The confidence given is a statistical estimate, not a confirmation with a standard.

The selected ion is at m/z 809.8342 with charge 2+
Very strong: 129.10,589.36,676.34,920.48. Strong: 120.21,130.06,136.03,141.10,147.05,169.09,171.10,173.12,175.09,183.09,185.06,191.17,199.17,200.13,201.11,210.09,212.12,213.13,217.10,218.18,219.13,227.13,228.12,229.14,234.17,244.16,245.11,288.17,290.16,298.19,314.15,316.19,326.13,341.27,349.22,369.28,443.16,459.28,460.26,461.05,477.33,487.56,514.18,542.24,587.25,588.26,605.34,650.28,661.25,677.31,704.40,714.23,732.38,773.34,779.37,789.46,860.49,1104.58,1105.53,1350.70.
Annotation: 147.05: y1, 234.17: y2, 349.22: y3, 477.33: y4, 605.34: y5, 676.34: y6, 789.46: y7, 860.49: y8, 1104.58: y10, 219.13: b2, 129.10: y1-18, 459.28: y4-18, 587.25: y5-18, 201.11: b2-18, 288.17: b3-98, 661.25: b6-98, 732.38: b7-98, 191.17: a2, 120.21: imm. F, 677.31: y6 iso1
Top candidate: AFS(ph)EDEALAQQDSK - 99%
Mods: phosphorylation on S3 | Molecular formula: C64H100N17O30P | Calculated mass: 1617.6560 Da | Error: -1.3 ppm | Bond coverage: 10 of 13 | Protein: Rho GTPase-activating protein 39 (Arhgap39, P59281) | Position in protein: 595-608 | Species: Mus musculus | Observed mass: 1617.654 Da | Stretches of unproven order: A1-F2, S3-E4, D5-E6

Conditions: The analysed material came from Mus musculus. Spectrometer: Orbitrap Fusion Lumos. The fragment scans are low resolution (about ±0.5 m/z).